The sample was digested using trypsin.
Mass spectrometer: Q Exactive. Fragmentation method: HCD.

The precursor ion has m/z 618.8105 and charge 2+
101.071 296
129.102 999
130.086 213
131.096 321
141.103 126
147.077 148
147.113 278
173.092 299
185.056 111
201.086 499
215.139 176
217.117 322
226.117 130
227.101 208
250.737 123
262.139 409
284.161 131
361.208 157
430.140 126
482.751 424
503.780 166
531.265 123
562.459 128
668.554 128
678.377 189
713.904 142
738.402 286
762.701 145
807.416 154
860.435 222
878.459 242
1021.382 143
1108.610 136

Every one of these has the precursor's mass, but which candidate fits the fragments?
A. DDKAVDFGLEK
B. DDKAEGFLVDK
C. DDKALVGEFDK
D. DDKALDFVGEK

B: DDKAEGFLVDK. Compare the matched b and y ions: 4 for A, 7 for B, 5 for C and 4 for D.

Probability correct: 99%
Peaks accounted for:
y1-H2O	129.102
y1-NH3	130.086
y1	147.113
y2	262.139
y3	361.208
y9 2+	503.780
y6	678.377
y7	807.416
y8-H2O	860.435
y8	878.459